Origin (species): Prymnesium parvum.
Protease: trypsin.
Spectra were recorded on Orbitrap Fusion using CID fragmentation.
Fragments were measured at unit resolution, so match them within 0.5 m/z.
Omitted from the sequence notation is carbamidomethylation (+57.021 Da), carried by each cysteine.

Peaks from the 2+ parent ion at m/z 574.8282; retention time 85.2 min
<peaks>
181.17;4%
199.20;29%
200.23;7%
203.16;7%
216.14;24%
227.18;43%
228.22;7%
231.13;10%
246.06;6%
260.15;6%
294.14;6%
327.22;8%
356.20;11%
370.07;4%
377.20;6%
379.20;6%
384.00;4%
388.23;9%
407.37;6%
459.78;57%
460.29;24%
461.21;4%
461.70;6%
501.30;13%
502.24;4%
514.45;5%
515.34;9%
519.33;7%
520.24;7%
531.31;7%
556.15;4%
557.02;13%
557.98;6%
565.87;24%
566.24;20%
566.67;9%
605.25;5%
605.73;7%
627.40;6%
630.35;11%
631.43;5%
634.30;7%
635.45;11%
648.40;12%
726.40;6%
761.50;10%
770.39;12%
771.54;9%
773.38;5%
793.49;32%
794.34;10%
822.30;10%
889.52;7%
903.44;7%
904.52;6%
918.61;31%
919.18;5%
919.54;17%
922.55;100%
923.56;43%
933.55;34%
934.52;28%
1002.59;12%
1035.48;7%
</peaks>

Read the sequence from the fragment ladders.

Charge 2+ and m/z 574.8282 put the neutral mass of the precursor at 1147.642 Da.

From the C-terminus, the y series, with water plus one proton (19.018) as its origin:
y2 260.15: +241.13 = perhaps K/Q + L/I (order unknown)
y3 388.23: +128.08 = K/Q
y? 793.49: +405.26 = an unread stretch
y? 922.55: +129.06 = E
Taking the last y ion from MH+ leaves 226.10 = perhaps E + P, or L/I + L/I (order unknown)

b ions, from the N-terminus, starting at a proton (1.007):
b2 227.18: +226.17 = perhaps E + P, or L/I + L/I (order unknown)
b3 356.20: +129.02 = E
b4 519.33: +163.13 = Y
b5 648.40: +129.07 = E
b6 761.50: +113.10 = L/I
b7 889.52: +128.02 = K/Q
b8 1002.59: +113.07 = L/I
From the last b ion to the whole peptide (MH+ - H2O): 128.05 = K/Q

That gives [gap 226.17]EYEL(K/Q)L(K/Q); these steps do not settle the rest. L is written for L/I.

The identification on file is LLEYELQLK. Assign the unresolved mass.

Gap 226.17 -> LL (226.168)
The whole peptide comes to 1147.649 Da, against 1147.642 measured.

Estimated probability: 0.99
Ions assigned:
| m/z | ion |
|---|---|
| 199.20 | a(2) |
| 227.18 | b(2) |
| 260.15 | y(2) |
| 356.20 | b(3) |
| 388.23 | y(3) |
| 501.30 | y(4) or b(4)-H2O |
| 519.33 | b(4) |
| 565.87 | prec-H2O²⁺ |
| 630.35 | y(5) or b(5)-H2O |
| 648.40 | b(5) |
| 761.50 | b(6) |
| 793.49 | y(6) |
| 794.34 | y(6) M+1 |
| 889.52 | b(7) |
| 922.55 | y(7) |
| 923.56 | y(7) M+1 |
| 1002.59 | b(8) |